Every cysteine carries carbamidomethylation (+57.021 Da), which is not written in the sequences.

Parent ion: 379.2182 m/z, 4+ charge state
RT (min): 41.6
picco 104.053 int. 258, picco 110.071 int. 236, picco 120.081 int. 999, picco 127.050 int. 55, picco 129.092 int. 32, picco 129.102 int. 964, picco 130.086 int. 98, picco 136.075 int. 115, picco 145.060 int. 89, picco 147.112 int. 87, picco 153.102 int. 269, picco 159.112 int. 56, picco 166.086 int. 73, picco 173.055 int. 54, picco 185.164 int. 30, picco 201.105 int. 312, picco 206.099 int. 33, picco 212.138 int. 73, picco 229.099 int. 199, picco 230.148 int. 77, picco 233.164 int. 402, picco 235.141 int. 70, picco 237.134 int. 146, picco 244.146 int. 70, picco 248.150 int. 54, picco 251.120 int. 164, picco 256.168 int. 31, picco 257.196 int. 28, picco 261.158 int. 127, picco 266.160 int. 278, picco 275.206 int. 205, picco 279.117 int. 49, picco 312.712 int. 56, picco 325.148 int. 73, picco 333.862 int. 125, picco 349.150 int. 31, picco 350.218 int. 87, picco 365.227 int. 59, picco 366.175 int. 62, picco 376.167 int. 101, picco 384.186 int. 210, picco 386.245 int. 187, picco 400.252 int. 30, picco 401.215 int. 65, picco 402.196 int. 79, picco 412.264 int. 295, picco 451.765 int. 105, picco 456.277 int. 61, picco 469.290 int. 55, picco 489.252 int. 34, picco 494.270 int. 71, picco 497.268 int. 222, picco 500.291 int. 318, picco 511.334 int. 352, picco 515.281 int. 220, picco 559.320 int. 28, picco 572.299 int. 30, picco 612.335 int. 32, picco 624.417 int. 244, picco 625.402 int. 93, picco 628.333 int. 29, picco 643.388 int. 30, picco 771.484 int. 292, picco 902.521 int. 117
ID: DGTKIPMFIVHKK, secure, 99%
Mods: none; Calculated mass: 1512.8487 Da; Backbone bonds with an ion: 10 of 12; Residues whose order the peaks leave open: D1-G2, T3-K4
Annotated peaks:
picco 104.053 int. 258 = Imm-M, picco 110.071 int. 236 = Imm-H, picco 120.081 int. 999 = Imm-F, picco 127.050 int. 55 = none, picco 129.092 int. 32 = none, picco 129.102 int. 964 = y1-18, picco 130.086 int. 98 = y1-17, picco 136.075 int. 115 = none, picco 145.060 int. 89 = a2, picco 147.112 int. 87 = y1, picco 153.102 int. 269 = none, picco 159.112 int. 56 = none, picco 166.086 int. 73 = none, picco 173.055 int. 54 = b2, picco 185.164 int. 30 = none, picco 201.105 int. 312 = PM-28 internal, picco 206.099 int. 33 = none, picco 212.138 int. 73 = TK-18 internal, picco 229.099 int. 199 = PM internal, picco 230.148 int. 77 = TK internal, picco 233.164 int. 402 = FI-28 internal, picco 235.141 int. 70 = none, picco 237.134 int. 146 = VH internal, picco 244.146 int. 70 = none, picco 248.150 int. 54 = none, picco 251.120 int. 164 = none, picco 256.168 int. 31 = y4^2, picco 257.196 int. 28 = y2-18, picco 261.158 int. 127 = FI internal, picco 266.160 int. 278 = HK internal, picco 275.206 int. 205 = y2, picco 279.117 int. 49 = none, picco 312.712 int. 56 = y5^2, picco 325.148 int. 73 = none, picco 333.862 int. 125 = y8^3, picco 349.150 int. 31 = none, picco 350.218 int. 87 = IVH internal, picco 365.227 int. 59 = VHK internal, picco 366.175 int. 62 = none, picco 376.167 int. 101 = PMF internal, picco 384.186 int. 210 = b4-18, picco 386.245 int. 187 = y6^2, picco 400.252 int. 30 = GTKI internal, picco 401.215 int. 65 = none, picco 402.196 int. 79 = b4, picco 412.264 int. 295 = y3, picco 451.765 int. 105 = y7^2, picco 456.277 int. 61 = none, picco 469.290 int. 55 = none, picco 489.252 int. 34 = IPMF internal, picco 494.270 int. 71 = none, picco 497.268 int. 222 = b5-18, picco 500.291 int. 318 = y8^2, picco 511.334 int. 352 = y4, picco 515.281 int. 220 = b5, picco 559.320 int. 28 = none, picco 572.299 int. 30 = none, picco 612.335 int. 32 = b6, picco 624.417 int. 244 = y5, picco 625.402 int. 93 = none, picco 628.333 int. 29 = none, picco 643.388 int. 30 = none, picco 771.484 int. 292 = y6, picco 902.521 int. 117 = y7

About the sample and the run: Sample origin: Homo sapiens. Sample details: extract: whole proteome; method: triplex SILAC (light/medium/heavy), basic reversed-phase fractionation, Q Exactive; silac mix: light lenalidomide 1 uM, medium lenalidomide 10 uM, heavy DMSO; fraction: 17. Proteolysis was carried out with trypsin. Fragmentation used: HCD.